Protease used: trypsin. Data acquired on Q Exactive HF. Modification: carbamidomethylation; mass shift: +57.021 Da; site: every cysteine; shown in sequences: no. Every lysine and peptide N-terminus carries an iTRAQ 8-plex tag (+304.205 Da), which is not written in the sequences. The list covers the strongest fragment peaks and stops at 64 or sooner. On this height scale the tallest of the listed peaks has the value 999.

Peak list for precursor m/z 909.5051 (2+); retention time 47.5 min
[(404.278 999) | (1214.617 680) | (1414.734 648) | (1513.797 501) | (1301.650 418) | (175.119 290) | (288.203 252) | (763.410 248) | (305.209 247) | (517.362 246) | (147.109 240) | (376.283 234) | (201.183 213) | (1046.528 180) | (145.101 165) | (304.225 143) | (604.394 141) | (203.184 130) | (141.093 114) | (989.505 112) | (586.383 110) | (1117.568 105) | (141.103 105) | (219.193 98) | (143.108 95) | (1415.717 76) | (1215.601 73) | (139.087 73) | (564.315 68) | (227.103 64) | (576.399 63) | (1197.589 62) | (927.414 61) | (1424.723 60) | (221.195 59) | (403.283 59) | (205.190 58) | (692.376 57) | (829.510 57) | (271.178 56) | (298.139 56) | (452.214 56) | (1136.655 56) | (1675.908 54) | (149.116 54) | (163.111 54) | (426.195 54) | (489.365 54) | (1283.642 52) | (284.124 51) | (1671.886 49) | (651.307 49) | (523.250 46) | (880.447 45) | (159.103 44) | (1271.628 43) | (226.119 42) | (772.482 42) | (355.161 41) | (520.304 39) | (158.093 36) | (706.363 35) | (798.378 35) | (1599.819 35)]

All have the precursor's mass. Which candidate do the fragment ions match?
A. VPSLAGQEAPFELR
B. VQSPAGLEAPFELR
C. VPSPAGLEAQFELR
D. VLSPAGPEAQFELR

Select D (VLSPAGPEAQFELR). Matching the b and y ions to the spectrum gives 10 for A, 5 for B, 7 for C and 16 for D.

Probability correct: 99%
Fragment assignments:
- y1-NH3, 158.093
- y1, 175.119
- PAG internal, 226.119
- PE internal, 227.103
- y2-NH3, 271.178
- GPE internal, 284.124
- y2, 288.203
- PEA internal, 298.139
- AGPE internal, 355.161
- a1, 376.283
- b1, 404.278
- PAGPE internal, 452.214
- a2, 489.365
- b2, 517.362
- PAGPEA internal, 523.250
- y4, 564.315
- a3, 576.399
- b3-H2O, 586.383
- b3, 604.394
- y5, 692.376
- y6, 763.410
- b5, 772.482
- b6, 829.510
- y8, 989.505
- y9, 1046.528
- y10, 1117.568
- y11-NH3, 1197.589
- y11, 1214.617
- y12-H2O, 1283.642
- y12, 1301.650
- y13, 1414.734
- b12-NH3, 1513.797